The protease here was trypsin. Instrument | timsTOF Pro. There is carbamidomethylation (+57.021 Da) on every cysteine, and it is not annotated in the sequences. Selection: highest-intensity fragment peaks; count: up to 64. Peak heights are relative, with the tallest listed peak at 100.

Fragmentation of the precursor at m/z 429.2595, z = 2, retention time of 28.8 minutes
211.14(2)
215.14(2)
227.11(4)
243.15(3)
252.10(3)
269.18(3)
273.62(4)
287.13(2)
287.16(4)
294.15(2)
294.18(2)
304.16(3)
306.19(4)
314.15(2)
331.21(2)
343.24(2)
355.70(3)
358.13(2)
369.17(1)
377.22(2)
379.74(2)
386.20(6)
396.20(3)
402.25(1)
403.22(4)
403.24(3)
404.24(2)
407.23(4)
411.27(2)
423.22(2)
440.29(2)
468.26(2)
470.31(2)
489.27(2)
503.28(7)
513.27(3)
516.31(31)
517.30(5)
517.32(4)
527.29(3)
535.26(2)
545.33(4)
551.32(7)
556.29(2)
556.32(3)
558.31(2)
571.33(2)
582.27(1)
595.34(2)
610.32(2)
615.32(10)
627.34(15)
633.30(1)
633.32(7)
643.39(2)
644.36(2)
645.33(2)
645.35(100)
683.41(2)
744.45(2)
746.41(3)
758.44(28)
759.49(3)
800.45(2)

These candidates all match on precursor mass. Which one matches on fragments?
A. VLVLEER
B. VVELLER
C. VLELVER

C: VLELVER. Match counts for b and y ions: 3 for A, 2 for B and 5 for C.

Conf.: 0.99
Ions assigned:
304.16 y2
403.22 y3
516.31 y4
645.35 y5
758.44 y6
287.13 y2-17
386.20 y3-17
627.34 y5-18